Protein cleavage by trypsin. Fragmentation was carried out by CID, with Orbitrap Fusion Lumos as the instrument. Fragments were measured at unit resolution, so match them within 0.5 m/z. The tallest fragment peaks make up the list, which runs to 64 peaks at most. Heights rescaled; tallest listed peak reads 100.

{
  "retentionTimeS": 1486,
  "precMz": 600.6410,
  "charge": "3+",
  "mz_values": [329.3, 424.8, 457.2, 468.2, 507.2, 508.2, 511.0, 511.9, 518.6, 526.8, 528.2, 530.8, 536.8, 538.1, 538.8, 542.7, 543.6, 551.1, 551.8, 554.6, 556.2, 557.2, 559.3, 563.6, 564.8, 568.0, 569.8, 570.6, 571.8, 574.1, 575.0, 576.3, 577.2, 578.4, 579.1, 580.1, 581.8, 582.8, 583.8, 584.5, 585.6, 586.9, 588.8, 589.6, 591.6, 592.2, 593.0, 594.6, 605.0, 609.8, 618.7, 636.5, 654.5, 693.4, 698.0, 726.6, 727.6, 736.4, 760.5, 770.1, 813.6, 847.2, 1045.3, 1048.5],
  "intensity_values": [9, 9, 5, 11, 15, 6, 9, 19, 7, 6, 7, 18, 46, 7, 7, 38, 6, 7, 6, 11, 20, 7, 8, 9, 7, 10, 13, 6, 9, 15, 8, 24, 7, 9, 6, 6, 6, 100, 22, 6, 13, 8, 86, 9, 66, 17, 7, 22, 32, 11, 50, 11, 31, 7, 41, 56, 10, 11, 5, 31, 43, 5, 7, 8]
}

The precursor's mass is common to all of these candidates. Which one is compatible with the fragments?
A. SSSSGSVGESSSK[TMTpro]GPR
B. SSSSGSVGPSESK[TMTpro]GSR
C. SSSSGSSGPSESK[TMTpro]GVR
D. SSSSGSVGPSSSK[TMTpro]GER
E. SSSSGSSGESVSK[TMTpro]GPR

A, namely SSSSGSVGESSSK[TMTpro]GPR. Matched b and y ion counts: 13 for A, 9 for B, 7 for C, 9 for D and 10 for E.

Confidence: 0.99
Identified fragments: y3 (329.3), y14³⁺ (542.7), y15³⁺ (571.8), y8²⁺ (576.3), b7 (592.2), b7 isotope (593.0), y9²⁺ (605.0), y10²⁺ (654.5), y11²⁺ (698.0), y12²⁺ (726.6), b13²⁺ (736.4), y13²⁺ (770.1), y14²⁺ or b15²⁺ (813.6), b10-H2O (847.2)